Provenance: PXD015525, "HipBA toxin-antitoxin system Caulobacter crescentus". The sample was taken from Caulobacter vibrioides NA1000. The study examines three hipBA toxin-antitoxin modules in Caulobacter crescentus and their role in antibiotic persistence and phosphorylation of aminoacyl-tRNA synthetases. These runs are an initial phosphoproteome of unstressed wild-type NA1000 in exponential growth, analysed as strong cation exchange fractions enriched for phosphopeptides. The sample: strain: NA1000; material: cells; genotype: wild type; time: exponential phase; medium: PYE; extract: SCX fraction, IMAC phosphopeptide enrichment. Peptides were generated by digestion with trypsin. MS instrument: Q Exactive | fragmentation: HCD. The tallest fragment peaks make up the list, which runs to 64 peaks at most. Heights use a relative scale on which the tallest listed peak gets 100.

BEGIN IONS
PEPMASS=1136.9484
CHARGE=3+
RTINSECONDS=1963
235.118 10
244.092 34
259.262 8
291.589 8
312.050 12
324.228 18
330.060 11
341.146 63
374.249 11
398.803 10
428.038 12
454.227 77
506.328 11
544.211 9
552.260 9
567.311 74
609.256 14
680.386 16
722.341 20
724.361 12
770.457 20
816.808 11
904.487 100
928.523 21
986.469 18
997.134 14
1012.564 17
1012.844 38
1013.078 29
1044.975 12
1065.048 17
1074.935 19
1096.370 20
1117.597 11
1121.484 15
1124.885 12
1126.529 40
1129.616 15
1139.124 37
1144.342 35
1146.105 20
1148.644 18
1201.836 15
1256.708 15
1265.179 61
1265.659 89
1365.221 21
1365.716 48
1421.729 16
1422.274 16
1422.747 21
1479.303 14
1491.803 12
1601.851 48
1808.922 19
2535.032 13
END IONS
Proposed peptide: (fo)-GSAPLIISLPHTGTDIPPDIESQLASPWLARK (confidence 40%) or another sequence or form (confidence 60%)
Observed mass: 3407.823 Da
Marked peaks:
235.118  internal PH
244.092  b3
324.228  internal PLI
341.146  b4
374.249  y3
454.227  b5
567.311  b6
680.386  b7
770.457  y6
904.487  y16 2+
928.523  y8
1256.708  y11
1265.179  y23 2+
1365.221  y25 2+
1365.716  y25 2+ M+1
1601.851  b16